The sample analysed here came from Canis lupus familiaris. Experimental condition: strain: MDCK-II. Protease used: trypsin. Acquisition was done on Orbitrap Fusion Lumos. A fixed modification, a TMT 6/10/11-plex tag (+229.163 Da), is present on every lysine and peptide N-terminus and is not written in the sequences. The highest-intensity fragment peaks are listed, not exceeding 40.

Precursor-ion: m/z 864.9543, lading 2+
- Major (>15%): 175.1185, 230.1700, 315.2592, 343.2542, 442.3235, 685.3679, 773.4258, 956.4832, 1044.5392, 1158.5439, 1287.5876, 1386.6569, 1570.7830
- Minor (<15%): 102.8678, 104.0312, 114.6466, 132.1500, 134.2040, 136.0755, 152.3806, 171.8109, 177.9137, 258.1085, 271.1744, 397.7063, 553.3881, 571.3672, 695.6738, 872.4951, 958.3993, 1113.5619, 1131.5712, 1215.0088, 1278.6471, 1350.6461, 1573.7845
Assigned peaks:
175.1185,y1 +R
685.3679,y5
956.4832,y8 +VGD
1158.5439,y10 +SD
1287.5876,y11 +E
1386.6569,y12 +V
343.2542,b1 +I
442.3235,b2 +V
571.3672,b3 +E
773.4258,b5 +SD
872.4951,b6 +V
1044.5392,b8 +GD
1131.5712,b9 +S
1278.6471,b10 +F
271.1744,y2-NH3
1113.5619,b9-H2O
315.2592,a1
136.0755,immonium Y
230.1700,intact tag
Putative peptide: IVESDVGDSFYIR
Assignment confidence: 99%
Chemical formula: C75[13C]4H122N17[15N]O25; Share of listed intensity explained: 79%; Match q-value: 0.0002; Source protein: Tight junction protein 1 (TJP1, O97758); Location: 509-521; Precursor neutral mass: 1727.894 Da